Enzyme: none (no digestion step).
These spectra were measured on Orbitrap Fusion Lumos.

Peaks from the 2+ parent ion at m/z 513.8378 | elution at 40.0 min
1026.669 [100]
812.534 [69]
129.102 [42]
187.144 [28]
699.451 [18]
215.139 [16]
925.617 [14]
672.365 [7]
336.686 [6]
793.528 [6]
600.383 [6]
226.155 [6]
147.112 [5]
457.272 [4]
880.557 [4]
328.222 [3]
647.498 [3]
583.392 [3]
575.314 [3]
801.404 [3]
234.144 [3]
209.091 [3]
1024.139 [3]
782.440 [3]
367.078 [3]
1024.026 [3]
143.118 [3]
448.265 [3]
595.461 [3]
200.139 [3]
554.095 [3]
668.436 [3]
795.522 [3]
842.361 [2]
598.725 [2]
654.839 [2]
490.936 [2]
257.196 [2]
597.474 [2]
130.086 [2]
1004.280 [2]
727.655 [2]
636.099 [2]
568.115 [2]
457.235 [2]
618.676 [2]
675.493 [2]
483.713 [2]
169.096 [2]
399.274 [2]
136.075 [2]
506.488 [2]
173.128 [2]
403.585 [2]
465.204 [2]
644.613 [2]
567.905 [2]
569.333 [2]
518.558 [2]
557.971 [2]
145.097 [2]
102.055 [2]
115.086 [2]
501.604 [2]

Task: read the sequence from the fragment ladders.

Taking the precursor at m/z 513.8378 with its charge of 2+, we get a neutral mass of 1025.661 Da.

y-ion ladder, read starting at the C-terminus, from H2O plus a proton (19.018):
y1 147.112: +128.094 = K
y2 234.144: +87.032 = S
y? 600.383: +366.239 = a stretch that the mass alone does not identify
y? 699.451: +99.068 = V
y? 812.534: +113.083 = L/I
y? 925.617: +113.083 = L/I
Step from the last y ion to MH+: 101.05 = T

Beginning at a proton (1.007), read the b ions from the N-terminus:
b2 215.139: +214.132 = a gap that may be L/I + T (this step gives no order)
b3 328.222: +113.083 = L/I
b5 583.392: +255.170 = a gap that may be R + V (this step gives no order)
b7 793.528: +210.136 = a gap that may be L/I + P (this step gives no order)
b8 880.557: +87.029 = S
From the final b ion to the full peptide (MH+, water subtracted): 128.10 = K

b 583.392 plus y 600.383 differs from the neutral mass plus two protons by 156.10 = R

Sequence with mass gaps: TLLVR<210.136>SK. Each L may be isoleucine.

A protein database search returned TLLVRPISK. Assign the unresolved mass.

PI accounts for the 210.136 gap (calc. 210.137).
Total: 1025.660 Da calculated, 1025.661 Da from the precursor.

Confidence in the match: confident, 99%
Peaks accounted for: 1026.67 parent | 812.53 y7 | 129.10 y1-H2O | 187.14 a2 | 699.45 y6 | 215.14 b2 | 925.62 y8 | 793.53 b7 | 600.38 y5 | 147.11 y1 | 880.56 b8 | 328.22 b3 | 583.39 b5 | 234.14 y2 | 130.09 y1-NH3